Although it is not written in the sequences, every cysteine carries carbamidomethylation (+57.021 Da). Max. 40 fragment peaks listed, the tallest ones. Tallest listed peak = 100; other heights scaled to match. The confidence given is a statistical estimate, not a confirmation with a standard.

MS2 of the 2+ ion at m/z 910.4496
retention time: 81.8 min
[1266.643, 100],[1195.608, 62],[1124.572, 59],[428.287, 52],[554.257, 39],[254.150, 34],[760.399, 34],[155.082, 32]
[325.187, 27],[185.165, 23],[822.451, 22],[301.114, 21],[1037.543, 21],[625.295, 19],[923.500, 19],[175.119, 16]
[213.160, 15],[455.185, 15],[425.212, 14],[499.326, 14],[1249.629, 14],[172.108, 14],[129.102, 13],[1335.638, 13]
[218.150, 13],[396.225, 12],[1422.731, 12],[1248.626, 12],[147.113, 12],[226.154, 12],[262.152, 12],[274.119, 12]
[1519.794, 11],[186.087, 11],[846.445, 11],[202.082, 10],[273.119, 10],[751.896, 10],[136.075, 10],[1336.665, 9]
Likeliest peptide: AGGDPGVAASNTGGGLLYSR
Match confidence: very strong, 99%
Modifications: none
Monoisotopic mass: 1818.8860 Da
Backbone bonds with an ion: 13 of 19
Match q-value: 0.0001
Protein's organism: Mus musculus
Peak annotations:
175.119 → y1
262.152 → y2
425.212 → y3
822.451 → y8
923.500 → y9
1037.543 → y10
1124.572 → y11
1195.608 → y12
1266.643 → y13
1422.731 → y15
1519.794 → y16
760.399 → y16^2
186.087 → b3
301.114 → b4
455.185 → b6
554.257 → b7
625.295 → b8
1248.626 → y13-H2O
1249.629 → y13-NH3
273.119 → a4
155.082 → int PG
202.082 → int SN
254.150 → int PGV
325.187 → int PGVA
396.225 → int PGVAA
136.075 → Imm-Y

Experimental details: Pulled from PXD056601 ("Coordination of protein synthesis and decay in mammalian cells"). Species of origin: Mus musculus. The proteins were cleaved with trypsin. Instrument: Orbitrap Exploris 480; fragmentation: HCD.